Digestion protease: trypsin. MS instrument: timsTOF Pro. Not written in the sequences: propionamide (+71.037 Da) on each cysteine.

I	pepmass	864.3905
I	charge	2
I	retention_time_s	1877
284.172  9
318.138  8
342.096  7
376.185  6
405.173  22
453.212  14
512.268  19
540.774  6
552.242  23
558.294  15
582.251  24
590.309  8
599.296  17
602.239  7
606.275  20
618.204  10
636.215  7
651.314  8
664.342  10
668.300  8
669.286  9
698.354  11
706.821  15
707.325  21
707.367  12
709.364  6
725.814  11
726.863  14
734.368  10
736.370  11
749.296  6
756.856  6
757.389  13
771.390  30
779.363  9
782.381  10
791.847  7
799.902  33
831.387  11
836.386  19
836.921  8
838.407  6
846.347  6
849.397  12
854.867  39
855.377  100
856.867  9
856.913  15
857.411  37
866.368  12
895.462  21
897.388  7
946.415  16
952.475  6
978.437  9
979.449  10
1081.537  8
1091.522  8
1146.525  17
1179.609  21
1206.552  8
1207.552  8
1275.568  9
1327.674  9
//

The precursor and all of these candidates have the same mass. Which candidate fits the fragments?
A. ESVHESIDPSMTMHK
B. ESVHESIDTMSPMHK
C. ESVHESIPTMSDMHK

Answer: B
Tally of matched b and y ions: 11 for A, 13 for B and 9 for C.

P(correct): 0.99
Ion assignments: 284.17: y2, 453.21: b4, 512.27: y4, 582.25: b5, 599.30: y5, 669.29: b6, 706.82: y12++, 707.33: y12++ isotope, 782.38: b7, 831.39: y7, 855.38: parent-H2O++, 897.39: b8, 946.42: y8, 1146.53: y10, 1275.57: y11
Further peaks fit a co-eluting peptide: EFDEDLEDKTENDK [z=2] - 376.19: y3, 606.28: y5, 636.22: b5, 734.37: y6, 749.30: b6, 849.40: y7, 978.44: y8, 1091.52: y9, 1206.55: y10